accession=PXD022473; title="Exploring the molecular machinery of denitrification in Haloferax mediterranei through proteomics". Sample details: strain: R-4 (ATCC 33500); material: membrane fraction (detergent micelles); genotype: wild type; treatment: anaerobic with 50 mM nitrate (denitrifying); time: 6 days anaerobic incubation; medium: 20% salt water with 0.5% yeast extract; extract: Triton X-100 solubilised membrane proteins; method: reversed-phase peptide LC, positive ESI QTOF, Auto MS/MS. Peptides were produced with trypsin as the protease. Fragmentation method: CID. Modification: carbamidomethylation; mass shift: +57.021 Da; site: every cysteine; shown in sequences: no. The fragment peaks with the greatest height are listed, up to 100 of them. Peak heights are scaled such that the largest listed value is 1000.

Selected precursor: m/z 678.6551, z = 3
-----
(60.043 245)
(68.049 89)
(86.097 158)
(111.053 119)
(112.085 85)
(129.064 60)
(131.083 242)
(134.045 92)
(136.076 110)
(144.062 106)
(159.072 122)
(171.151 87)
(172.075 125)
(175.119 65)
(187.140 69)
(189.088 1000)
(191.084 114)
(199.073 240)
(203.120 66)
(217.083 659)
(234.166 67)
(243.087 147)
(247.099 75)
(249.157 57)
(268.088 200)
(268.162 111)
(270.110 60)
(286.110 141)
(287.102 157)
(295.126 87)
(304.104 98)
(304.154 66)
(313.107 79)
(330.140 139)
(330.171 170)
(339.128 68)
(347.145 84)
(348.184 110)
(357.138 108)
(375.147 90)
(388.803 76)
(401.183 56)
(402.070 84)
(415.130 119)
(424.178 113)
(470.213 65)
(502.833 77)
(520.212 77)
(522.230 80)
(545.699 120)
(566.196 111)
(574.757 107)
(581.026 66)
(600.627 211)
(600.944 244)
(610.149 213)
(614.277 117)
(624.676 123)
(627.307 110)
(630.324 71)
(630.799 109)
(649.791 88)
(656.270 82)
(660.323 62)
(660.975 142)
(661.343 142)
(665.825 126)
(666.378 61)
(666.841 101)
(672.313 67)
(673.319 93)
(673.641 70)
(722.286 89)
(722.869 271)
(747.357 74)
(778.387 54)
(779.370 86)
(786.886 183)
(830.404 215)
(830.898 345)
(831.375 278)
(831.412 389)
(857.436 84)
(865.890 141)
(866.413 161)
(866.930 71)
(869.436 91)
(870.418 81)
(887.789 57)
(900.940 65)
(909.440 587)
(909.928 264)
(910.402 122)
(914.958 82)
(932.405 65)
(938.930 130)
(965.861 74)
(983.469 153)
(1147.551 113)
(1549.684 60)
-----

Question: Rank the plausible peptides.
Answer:
1) DTSASELAIYDQLWHER 0.99

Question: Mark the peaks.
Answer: Imm-S 60.043, Imm-L/I 86.097, Imm-R-NH3 112.085, Imm-Y 136.076, y1 175.119, a2 189.088, b2-H2O 199.073, b2 217.083, y2 304.154, b4-H2O 357.138, b4 375.147, y4 627.307, y9^2 630.324, y10^2 665.825, y12-NH3^2 778.387, y12^2 786.886, y13^2 830.404, b15^2 865.890, b9-H2O 870.418, y15-NH3^2 900.940, y15^2 909.440, y7 983.469

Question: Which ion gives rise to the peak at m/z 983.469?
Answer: The signal at m/z 983.469 is annotated y7: the last 7 residues (DQLWHER), charge 1+.

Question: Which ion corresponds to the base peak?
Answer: The peak at m/z 189.088 is a2: the first 2 residues (DT), charge 1+, minus CO.

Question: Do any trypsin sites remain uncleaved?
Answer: Missed sites: 0.

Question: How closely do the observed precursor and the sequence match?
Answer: Theory gives m/z 678.6570; the error is then -2.7 ppm.